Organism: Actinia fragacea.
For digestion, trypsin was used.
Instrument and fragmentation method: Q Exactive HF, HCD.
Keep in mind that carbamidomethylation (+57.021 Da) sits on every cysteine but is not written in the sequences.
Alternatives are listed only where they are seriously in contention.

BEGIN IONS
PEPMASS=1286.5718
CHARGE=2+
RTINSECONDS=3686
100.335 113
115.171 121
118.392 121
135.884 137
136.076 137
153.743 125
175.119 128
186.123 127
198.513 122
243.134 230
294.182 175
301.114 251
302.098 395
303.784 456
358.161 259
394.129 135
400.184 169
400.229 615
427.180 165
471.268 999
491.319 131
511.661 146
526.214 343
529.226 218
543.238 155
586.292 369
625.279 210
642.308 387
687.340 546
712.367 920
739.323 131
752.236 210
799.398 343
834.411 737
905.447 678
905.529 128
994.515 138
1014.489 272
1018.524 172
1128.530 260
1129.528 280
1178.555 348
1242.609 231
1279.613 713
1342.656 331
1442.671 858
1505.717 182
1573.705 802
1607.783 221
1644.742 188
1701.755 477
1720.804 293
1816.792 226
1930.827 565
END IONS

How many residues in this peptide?
Length: 23 residues.

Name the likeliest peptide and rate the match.
IEDANVNDGAMYTCIAFTDAPQR
Match confidence: 90%

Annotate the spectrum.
[(471.27, "y4"), (1442.67, "y12"), (1573.71, "y13"), (834.41, "y7"), (1279.61, "y11"), (905.45, "y8"), (400.23, "y3"), (1930.83, "y17"), (687.34, "y6"), (1701.76, "y15"), (642.31, "b6"), (586.29, "y5"), (1178.56, "y10"), (526.21, "b5-NH3"), (358.16, "b3"), (301.11, "internal DAN"), (243.13, "b2"), (1816.79, "y16"), (625.28, "b6-NH3"), (1644.74, "y14"), (1018.52, "y9"), (400.18, "internal DANV"), (543.24, "b5"), (136.08, "Y immonium"), (739.32, "b7-NH3"), (175.12, "y1")]

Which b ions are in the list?
b2, b3, b5 and b6.

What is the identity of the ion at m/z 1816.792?
m/z 1816.792 is due to y16, that is, the last 16 residues (DGAMYTCIAFTDAPQR), charge 1+.

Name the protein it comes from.
Fibronectin type III domain-containing protein-like (LOC116286544, A0A6P8GZP3, Actinia tenebrosa), residues 594 to 616.